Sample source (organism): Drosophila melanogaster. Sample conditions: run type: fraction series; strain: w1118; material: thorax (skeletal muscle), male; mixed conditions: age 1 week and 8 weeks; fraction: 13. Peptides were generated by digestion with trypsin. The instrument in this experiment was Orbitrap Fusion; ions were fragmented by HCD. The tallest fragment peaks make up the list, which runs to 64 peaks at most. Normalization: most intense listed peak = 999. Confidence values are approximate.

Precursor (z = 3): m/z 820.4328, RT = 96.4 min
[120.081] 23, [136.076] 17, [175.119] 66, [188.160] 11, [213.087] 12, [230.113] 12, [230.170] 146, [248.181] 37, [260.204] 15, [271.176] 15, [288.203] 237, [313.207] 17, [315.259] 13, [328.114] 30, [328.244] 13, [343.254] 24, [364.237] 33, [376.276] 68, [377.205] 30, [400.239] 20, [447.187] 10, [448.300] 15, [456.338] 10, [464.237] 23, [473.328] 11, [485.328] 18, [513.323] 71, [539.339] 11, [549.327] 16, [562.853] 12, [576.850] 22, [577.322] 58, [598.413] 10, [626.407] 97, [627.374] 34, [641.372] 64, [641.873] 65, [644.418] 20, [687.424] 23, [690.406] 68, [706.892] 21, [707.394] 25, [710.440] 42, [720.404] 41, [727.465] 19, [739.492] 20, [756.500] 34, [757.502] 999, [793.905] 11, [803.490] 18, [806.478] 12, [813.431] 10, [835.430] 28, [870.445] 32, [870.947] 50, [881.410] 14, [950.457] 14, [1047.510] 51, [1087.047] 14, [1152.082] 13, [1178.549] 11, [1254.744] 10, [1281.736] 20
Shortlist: {"(tmt)-IIRDPVTQEMPDDFAVDIR": "99%"}
Monoisotopic mass: 2458.2729 Da | Precursor error: +1.5 ppm | Explained intensity: 37% | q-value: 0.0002 | Source protein: Probable cytochrome P450 12e1, mitochondrial (Cyp12e1, Q9VGZ0) | Protein positions: 180-198 | Precursor neutral mass: 2458.277 Da
Fragment annotation:
y1 175.12
y2 288.20
y6 720.40
y7 835.43
y8 950.46
y9 1047.51
y10 1178.55
b1 343.25
b2 456.34
b4 727.47
b4^2 364.24
b8^2 576.85
b9 1281.74
b9^2 641.37
b10^2 706.89
b13^2 870.45
y2-NH3 271.18
b4-NH3 710.44
a1 315.26
PDD internal 328.11
imm(F) 120.08
tag ion 230.17
b9^2 M+1 641.87
b10^2 M+1 707.39
b13^2 M+1 870.95